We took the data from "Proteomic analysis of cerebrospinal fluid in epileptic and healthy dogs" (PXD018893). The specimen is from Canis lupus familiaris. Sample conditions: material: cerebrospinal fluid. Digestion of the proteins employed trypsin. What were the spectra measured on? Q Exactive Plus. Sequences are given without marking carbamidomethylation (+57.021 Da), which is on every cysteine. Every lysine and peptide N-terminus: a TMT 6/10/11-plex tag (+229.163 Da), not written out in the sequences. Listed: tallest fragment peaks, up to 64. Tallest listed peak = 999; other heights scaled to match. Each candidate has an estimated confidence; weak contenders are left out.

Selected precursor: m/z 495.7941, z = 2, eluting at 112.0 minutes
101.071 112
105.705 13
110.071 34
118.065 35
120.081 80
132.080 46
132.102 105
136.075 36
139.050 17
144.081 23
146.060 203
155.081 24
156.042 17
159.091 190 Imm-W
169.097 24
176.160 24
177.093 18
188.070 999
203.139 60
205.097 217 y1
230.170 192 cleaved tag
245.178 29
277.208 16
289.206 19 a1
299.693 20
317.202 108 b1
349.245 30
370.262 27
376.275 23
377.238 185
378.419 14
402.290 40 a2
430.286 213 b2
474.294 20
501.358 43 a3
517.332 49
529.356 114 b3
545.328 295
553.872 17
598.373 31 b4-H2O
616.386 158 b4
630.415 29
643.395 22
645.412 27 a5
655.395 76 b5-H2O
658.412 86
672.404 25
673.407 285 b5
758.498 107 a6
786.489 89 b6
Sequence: SLVSGLW, probability 99%
Modified residues: only the fixed ones
Elemental formula: C44[13C]4H76N9[15N]O12
Mass error: -1.2 ppm
Backbone bonds with an ion: 6 of 6
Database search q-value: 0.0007
Neutral mass: 989.574 Da
Stretches of unproven order: none